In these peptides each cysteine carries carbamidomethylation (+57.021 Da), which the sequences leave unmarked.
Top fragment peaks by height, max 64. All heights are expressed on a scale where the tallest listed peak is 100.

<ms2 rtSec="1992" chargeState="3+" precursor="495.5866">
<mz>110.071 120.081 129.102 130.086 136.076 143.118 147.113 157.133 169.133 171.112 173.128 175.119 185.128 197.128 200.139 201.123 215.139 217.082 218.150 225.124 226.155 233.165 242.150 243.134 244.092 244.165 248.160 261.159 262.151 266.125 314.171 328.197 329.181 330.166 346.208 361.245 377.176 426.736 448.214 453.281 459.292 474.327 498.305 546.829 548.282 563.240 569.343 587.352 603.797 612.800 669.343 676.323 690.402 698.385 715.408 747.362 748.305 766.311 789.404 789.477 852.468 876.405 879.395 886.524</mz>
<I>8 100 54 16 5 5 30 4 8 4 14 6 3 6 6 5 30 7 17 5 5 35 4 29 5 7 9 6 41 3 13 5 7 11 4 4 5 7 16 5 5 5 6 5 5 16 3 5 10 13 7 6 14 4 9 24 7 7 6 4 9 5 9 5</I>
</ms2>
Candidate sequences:
* FLENEHQQLQAK: 99%
Chemical formula: C65H101N19O21
Calculated mass: 1483.7419 Da
Taxon: Homo sapiens
Order taken from the database: N4-E5
Annotated peaks: Imm-H at 110.071 | Imm-F at 120.081 | y1-H2O at 129.102 | y1-NH3 at 130.086 | y1 at 147.113 | y2-H2O at 200.139 | y2-NH3 at 201.123 | int LE-CO at 215.139 | y2 at 218.150 | int LE-H2O at 225.124 | a2 at 233.165 | int QL at 242.150 | int LE at 243.134 | int EN at 244.092 | b2 at 261.159 | int HQ at 266.125 | y3-H2O at 328.197 | y3-NH3 at 329.181 | y3 at 346.208 | y7²⁺ at 426.736 | y4 at 459.292 | y9²⁺ at 548.282 | y5 at 587.352 | y10-H2O²⁺ at 603.797 | y10²⁺ at 612.800 | y11²⁺ at 669.343 | y6-NH3 at 698.385 | y6 at 715.408 | y7 at 852.468

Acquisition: This one is from Homo sapiens. Digestion enzyme: trypsin. Peptides were fragmented with HCD.